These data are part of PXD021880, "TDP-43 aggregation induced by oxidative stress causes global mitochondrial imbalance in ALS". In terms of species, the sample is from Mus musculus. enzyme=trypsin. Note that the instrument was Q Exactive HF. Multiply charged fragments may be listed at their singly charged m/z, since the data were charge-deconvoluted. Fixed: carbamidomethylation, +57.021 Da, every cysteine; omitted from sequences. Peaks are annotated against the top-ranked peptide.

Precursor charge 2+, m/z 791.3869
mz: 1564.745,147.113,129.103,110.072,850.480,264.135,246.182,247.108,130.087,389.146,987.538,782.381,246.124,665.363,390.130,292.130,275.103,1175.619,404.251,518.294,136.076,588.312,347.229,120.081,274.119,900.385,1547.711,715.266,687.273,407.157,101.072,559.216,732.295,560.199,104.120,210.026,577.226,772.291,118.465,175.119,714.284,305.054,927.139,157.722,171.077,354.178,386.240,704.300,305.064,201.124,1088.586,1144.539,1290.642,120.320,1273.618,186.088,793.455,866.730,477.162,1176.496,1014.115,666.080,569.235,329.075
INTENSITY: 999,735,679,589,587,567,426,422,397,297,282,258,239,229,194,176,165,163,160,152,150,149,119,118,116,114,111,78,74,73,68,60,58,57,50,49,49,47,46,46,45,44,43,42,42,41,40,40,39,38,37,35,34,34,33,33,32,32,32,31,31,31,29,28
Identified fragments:
- y1, 147.113
- y2, 246.182
- y3, 347.229
- y4, 404.251
- y5, 518.294
- y6, 665.363
- y7, 793.455
- y8, 850.480
- y9, 987.538
- y10, 1088.586
- y11, 1175.619
- y11++, 588.312
- y12, 1290.642
- b2, 292.130
- b3, 407.157
- b6, 732.295
- y1-H2O, 129.103
- y1-NH3, 130.087
- y4-H2O, 386.240
- y12-NH3, 1273.618
- b2-H2O, 274.119
- b2-NH3, 275.103
- b3-H2O, 389.146
- b3-NH3, 390.130
- b4-NH3, 477.162
- b5-H2O, 577.226
- b6-H2O, 714.284
- b6-NH3, 715.266
- b7-NH3, 772.291
- b8-NH3, 900.385
- a1, 101.072
- a2, 264.135
- a6, 704.300
- precursor-H2O++, 782.381
- internal TV, 201.124
- H immonium, 110.072
- F immonium, 120.081
- Y immonium, 136.076
Peptide candidates:
  QYDSTHGKFNGTVK, firm
Modified residues: none
Theoretical neutral mass: 1580.7583 Da
Explained intensity: 74%
Bonds covered: 12 of 13
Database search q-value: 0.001
Observed mass: 1580.759 Da